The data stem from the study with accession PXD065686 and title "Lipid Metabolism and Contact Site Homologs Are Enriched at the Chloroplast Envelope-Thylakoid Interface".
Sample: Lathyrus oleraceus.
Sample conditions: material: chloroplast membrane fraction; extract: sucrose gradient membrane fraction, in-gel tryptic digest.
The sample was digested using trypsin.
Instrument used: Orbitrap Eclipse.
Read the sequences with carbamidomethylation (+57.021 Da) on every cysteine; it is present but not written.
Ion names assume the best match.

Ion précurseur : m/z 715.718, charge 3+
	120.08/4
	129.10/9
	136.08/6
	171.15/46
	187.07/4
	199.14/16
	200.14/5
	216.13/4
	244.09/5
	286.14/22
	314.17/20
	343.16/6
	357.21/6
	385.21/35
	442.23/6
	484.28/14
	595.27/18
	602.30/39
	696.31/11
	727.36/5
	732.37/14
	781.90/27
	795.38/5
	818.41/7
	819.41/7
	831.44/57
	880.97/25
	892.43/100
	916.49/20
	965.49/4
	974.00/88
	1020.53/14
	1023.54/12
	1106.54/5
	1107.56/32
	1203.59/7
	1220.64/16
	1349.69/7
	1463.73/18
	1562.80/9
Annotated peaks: 136.08 Imm-Y | 171.15 a2 | 187.07 internal-DA | 199.14 b2 | 216.13 internal-SK | 244.09 internal-NE | 286.14 internal-VDA | 314.17 b3 | 343.16 internal-VNE | 357.21 a4 | 385.21 b4 | 442.23 internal-VVNE | 484.28 b5 | 595.27 y4 | 696.31 y5 | 732.37 y12 2+ | 781.90 y13 2+ | 795.38 y6 | 831.44 y14 2+ | 880.97 y15 2+ | 892.43 y7 | 916.49 y16 2+ | 965.49 y17-NH3 2+ | 974.00 y17 2+ | 1020.53 y8 | 1023.54 y18 2+ | 1107.56 y9 | 1220.64 y10 | 1349.69 y11 | 1463.73 y12 | 1562.80 y13
Suggested sequence: VVDAVVVNELSKPVTPYCR
Match confidence: 99%
Alternatives: -
PTMs: only the fixed ones | Calculated monoisotopic mass: 2144.1300 Da | Intensity explained: 88% | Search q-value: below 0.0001 | From protein: Iron-binding zinc finger CDGSH type domain-containing protein (KIW84_013139, A0A9D5BJR6) | Protein positions: 67-85 | Taxon: Pisum sativum | Residues whose order the peaks leave open: P16-R19